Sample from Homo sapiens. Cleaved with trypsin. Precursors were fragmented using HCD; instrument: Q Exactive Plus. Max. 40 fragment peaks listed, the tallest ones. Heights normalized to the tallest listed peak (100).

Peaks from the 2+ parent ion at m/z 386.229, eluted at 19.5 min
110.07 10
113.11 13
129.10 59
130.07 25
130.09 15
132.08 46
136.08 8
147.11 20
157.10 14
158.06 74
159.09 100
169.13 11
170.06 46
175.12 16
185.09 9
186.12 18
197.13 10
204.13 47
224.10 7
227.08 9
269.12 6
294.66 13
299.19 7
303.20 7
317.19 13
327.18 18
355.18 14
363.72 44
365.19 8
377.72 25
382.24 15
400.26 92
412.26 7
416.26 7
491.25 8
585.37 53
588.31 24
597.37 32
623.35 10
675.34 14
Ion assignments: 147.11 is y1, 204.13 is y2, 303.20 is y3, 400.26 is y4, 585.37 is y6, 129.10 is y1-H2O, 130.09 is y1-NH3, 186.12 is y2-H2O, 382.24 is y4-H2O, 355.18 is b3-NH3, 377.72 is prec-NH3(2+), 159.09 is imm(W)
Candidate: WGKPVGK (near certain)
PTMs: none
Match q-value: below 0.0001
Source protein: Pro-opiomelanocortin (POMC, P01189)
Protein's organism: Homo sapiens
Neutral mass: 770.443 Da